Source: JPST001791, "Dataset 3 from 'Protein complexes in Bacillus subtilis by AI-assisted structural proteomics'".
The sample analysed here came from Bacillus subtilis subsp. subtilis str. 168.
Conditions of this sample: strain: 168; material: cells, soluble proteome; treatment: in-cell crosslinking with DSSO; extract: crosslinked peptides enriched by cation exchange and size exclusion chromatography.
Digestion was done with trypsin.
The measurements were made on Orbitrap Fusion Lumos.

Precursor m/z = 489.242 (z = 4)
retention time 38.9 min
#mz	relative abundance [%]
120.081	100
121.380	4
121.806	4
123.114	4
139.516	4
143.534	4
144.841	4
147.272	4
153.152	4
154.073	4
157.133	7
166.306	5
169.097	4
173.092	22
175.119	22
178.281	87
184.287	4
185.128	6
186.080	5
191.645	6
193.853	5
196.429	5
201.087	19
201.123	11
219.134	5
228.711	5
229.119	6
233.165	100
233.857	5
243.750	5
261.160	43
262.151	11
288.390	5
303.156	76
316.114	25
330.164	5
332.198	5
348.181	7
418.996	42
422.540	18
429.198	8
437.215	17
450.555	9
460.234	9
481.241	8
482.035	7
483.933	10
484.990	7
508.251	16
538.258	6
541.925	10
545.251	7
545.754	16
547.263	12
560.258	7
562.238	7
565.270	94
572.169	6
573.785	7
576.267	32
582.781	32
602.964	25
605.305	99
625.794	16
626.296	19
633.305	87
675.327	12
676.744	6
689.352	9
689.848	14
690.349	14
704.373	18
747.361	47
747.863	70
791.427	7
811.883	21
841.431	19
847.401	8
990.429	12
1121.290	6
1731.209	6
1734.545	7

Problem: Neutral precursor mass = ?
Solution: With 1.00728 as the proton mass, (m/z − 1.00728) × 4 = 1952.939 Da.

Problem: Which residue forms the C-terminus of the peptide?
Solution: That is arginine (R).

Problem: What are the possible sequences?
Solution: FLAEDITADHHVPAFDR (99%)

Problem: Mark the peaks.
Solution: 175.119 (y(1)), 437.215 (y(3)), 508.251 (y(4)), 605.305 (y(5)), 303.156 (y(5)^2), 704.373 (y(6)), 841.431 (y(7)), 547.263 (y(9)^2), 582.781 (y(10)^2), 633.305 (y(11)^2), 422.540 (y(11)^3), 689.848 (y(12)^2), 460.234 (y(12)^3), 747.361 (y(13)^2), 811.883 (y(14)^2), 847.401 (y(15)^2), 565.270 (y(15)^3), 602.964 (y(16)^3), 261.160 (b(2)), 332.198 (b(3)), 576.267 (b(5)), 689.352 (b(6)), 625.794 (b(11)^2), 675.327 (b(12)^2), 450.555 (b(12)^3), 481.241 (y(8)-NH3^2), 538.258 (y(9)-H2O^2), 233.165 (a(2)), 484.990 (precursor-NH3^4), 157.133 (internal-LA-CO), 169.097 (internal-PA), 173.092 (internal-TA), 185.128 (internal-LA), 201.087 (internal-AE), 201.123 (internal-DI-CO), 229.119 (internal-DI), 316.114 (internal-AED), 330.164 (internal-DIT), 429.198 (internal-LAED), 120.081 (Imm-F), 626.296 (b(11)^2 M+1), 690.349 (y(12)^2 M+1), 747.863 (y(13)^2 M+1)

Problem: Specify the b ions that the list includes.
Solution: b2, b3, b5, b6, b11 and b12.

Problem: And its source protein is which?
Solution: Molybdopterin molybdenumtransferase (moeA, O31703), residues 38 to 54.

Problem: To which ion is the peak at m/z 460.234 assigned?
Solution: For m/z 460.234, the assignment is y(12)^3: the last 12 residues (ITADHHVPAFDR), charge 3+.

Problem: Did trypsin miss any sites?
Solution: There are none.